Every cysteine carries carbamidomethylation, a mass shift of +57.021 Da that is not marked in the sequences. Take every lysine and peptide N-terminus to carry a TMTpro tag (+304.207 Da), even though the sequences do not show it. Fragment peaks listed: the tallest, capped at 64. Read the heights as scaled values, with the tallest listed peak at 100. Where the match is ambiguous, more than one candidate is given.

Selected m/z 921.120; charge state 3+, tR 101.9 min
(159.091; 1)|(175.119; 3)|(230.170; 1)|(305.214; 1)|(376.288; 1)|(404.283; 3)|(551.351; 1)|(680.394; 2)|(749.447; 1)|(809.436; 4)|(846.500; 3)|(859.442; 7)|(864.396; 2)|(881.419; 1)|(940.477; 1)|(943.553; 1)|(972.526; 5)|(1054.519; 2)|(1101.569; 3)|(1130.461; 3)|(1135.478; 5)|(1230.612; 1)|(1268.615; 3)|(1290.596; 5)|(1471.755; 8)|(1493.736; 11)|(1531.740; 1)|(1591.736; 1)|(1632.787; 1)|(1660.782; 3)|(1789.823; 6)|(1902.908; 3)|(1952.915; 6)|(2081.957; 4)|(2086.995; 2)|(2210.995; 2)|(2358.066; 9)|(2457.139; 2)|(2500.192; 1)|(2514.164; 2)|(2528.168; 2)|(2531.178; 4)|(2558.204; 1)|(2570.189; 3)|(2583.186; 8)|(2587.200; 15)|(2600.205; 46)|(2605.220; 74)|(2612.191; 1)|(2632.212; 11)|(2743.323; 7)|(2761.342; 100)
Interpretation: VFEEMNVDLQEELPSLWNSR plus a sodium ion in place of a proton (+21.982 Da), site not determined (prob. 90%)
Protein match: Myc box-dependent-interacting protein 1 (Bin1, O08839)
Location: 215-234
Precursor neutral mass: 2760.338 Da
Assigned peaks: 2761.34 = p | 2358.07 = y19 | 1471.76 = y12 | 859.44 = y7 | 1789.82 = b12 | 1952.92 = y16 | 972.53 = y8 | 1290.60 = b8 | 2081.96 = y17 | 809.44 = b4 | 404.28 = b1 | 1101.57 = y9 | 175.12 = y1 | 1902.91 = b13 | 2570.19 = b19-NH3 | 1660.78 = b11 | 680.39 = b3 | 2211.00 = y18 | 1054.52 = b6 | 2087.00 = b15 | 940.48 = b5 | 1230.61 = y10 | 1531.74 = b10 | 376.29 = a1 | 1632.79 = a11 | 2500.19 = b18 | 305.21 = intact tag | 159.09 = immonium W | 1591.74 = y13-NH3 | 551.35 = b2

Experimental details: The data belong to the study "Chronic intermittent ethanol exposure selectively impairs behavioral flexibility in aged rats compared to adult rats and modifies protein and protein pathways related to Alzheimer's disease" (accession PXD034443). The sample was prepared from Rattus norvegicus. Conditions of this sample: material: hippocampus; time: young adult (8 weeks old at start); tmt mix: ethanol gavage and water gavage rats; fraction: 22. Enzymatic digestion was performed using trypsin. Spectra were acquired on Q Exactive HF.